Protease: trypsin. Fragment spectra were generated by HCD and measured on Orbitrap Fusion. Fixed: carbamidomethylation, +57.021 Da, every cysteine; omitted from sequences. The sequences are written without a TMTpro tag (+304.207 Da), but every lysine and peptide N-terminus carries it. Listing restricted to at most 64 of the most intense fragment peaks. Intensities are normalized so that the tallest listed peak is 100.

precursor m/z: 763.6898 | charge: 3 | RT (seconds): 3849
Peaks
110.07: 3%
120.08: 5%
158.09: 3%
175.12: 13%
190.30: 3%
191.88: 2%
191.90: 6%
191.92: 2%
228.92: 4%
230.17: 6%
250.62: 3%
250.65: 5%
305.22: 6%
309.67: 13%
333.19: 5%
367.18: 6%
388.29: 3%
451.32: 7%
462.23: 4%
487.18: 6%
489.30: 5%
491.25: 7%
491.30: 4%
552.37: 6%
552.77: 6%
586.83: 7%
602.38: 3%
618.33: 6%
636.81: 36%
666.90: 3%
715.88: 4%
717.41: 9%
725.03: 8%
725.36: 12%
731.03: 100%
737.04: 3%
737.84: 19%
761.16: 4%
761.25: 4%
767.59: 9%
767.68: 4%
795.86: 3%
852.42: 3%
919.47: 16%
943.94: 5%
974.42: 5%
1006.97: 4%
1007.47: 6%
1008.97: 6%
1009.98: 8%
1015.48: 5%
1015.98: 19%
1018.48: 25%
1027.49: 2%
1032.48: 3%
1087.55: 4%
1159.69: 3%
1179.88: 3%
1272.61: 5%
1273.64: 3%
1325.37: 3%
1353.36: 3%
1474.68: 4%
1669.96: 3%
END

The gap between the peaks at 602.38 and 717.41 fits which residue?
Spacing 115.03 -> aspartate (D), residue mass 115.03.

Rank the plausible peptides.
{"PSLDSDVS(ph)LEEDRESAR": "99%"}

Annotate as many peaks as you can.
158.09,y1-NH3
175.12,y1
305.22,tag ion
309.67,y5^2+
333.19,y3
367.18,y6^2+
462.23,y4
489.30,b2
552.77,y9^2+
602.38,b3
618.33,y5
636.81,y11-H3PO4^2+
717.41,b4
731.03,precursor-H3PO4^3+
737.84,y13-H3PO4^2+
919.47,b6
974.42,y8-NH3
1087.55,b8-H3PO4
1272.61,y11-H3PO4
1474.68,y13-H3PO4

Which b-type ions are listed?
b2, b3, b4 and b6.

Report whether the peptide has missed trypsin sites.
Cleavage did not occur after R13; the total is 1.

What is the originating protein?
Voltage-dependent L-type calcium channel subunit beta-3 (Cacnb3, P54285), residues 25 to 41.

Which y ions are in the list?
y1, y3, y4, y5, y6 and y9.